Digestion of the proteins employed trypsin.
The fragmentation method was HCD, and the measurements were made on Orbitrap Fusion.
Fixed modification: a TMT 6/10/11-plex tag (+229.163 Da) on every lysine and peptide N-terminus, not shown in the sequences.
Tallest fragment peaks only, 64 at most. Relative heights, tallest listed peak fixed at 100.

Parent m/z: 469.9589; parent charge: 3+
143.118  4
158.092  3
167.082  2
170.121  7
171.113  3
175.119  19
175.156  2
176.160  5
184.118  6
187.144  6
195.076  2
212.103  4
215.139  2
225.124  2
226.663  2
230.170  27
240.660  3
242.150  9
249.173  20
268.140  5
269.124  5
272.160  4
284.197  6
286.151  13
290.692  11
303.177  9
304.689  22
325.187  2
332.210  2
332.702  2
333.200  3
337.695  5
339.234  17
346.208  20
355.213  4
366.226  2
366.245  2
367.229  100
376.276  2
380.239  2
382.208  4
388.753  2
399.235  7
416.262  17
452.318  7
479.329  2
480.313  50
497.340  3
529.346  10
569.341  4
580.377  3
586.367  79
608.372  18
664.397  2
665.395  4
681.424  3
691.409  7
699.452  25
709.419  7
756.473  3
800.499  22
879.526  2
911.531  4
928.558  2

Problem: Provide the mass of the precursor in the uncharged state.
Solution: M = (m/z − 1.00728) × 3 = 1406.855 Da.

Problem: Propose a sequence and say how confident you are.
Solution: HLQTLGLLQR (0.99)

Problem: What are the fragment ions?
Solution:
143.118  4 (LG-CO internal)
158.092  3 (y1-NH3)
167.082  2 (?)
170.121  7 (?)
171.113  3 (LG internal)
175.119  19 (y1)
175.156  2 (?)
176.160  5 (?)
184.118  6 (b1 2+)
187.144  6 (TL-CO internal)
195.076  2 (?)
212.103  4 (?)
215.139  2 (TL internal)
225.124  2 (?)
226.663  2 (?)
230.170  27 (intact tag)
240.660  3 (b2 2+)
242.150  9 (LQ internal)
249.173  20 (?)
268.140  5 (?)
269.124  5 (?)
272.160  4 (TLG internal)
284.197  6 (LGL internal)
286.151  13 (y2-NH3)
290.692  11 (?)
303.177  9 (y2)
304.689  22 (b3 2+)
325.187  2 (?)
332.210  2 (?)
332.702  2 (?)
333.200  3 (?)
337.695  5 (?)
339.234  17 (a1)
346.208  20 (b4-H2O 2+)
355.213  4 (b4 2+)
366.226  2 (?)
366.245  2 (?)
367.229  100 (b1)
376.276  2 (?)
380.239  2 (?)
382.208  4 (?)
388.753  2 (?)
399.235  7 (y3-NH3)
416.262  17 (y3)
452.318  7 (a2)
479.329  2 (?)
480.313  50 (b2)
497.340  3 (?)
529.346  10 (y4)
569.341  4 (y5-NH3)
580.377  3 (a3)
586.367  79 (y5)
608.372  18 (b3)
664.397  2 (?)
665.395  4 (?)
681.424  3 (a4)
691.409  7 (b4-H2O)
699.452  25 (y6)
709.419  7 (b4)
756.473  3 (?)
800.499  22 (y7)
879.526  2 (b6)
911.531  4 (y8-NH3)
928.558  2 (y8)

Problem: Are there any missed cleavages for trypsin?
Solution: No.

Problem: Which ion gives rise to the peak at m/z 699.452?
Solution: At m/z 699.452 the ion is y6, which denotes the last 6 residues (LGLLQR), charge 1+.

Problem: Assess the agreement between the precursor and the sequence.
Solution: m/z (calc) = 469.9593; error = -0.9 ppm.